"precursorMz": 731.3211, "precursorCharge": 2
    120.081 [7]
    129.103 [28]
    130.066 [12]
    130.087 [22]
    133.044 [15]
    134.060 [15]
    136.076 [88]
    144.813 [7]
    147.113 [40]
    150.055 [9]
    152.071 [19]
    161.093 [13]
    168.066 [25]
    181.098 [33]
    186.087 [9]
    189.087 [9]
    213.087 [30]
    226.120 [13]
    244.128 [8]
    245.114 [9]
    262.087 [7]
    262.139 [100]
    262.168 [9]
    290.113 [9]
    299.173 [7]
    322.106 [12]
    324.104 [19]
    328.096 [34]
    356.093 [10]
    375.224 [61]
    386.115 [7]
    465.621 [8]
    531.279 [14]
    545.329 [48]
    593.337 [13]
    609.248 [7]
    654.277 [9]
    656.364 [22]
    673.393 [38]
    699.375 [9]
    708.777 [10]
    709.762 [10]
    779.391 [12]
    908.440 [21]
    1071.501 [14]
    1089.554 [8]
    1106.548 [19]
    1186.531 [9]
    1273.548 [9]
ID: STSDYEADFDALK [99%]
Elemental formula: C63H92N14O26 | Matched intensity: 30% | Species: Aspergillus oryzae | Order taken from the database: S1-T2, A7-D8, F9-L12
Fragment matches:
| m/z | ion |
|---|---|
| 147.11 | y1 +K |
| 593.34 | y5 |
| 779.39 | y7 +AD |
| 908.44 | y8 +E |
| 1071.50 | y9 +Y |
| 1186.53 | y10 +D |
| 1273.55 | y11 +S |
| 189.09 | b2 +ST |
| 129.10 | y1-H2O |
| 130.09 | y1-NH3 |
| 161.09 | a2 |
| 120.08 | immonium F |
| 136.08 | immonium Y |

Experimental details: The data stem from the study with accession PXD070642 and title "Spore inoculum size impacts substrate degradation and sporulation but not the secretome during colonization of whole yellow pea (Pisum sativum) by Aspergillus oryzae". Species listed for the study: Lathyrus oleraceus and Aspergillus oryzae RIB40. Conditions of this sample: material: aqueous extract of colonized pea; time: 7 days; medium: whole yellow pea (solid-state fermentation). The peptides result from digestion with trypsin. Instrument = Orbitrap Exploris 480.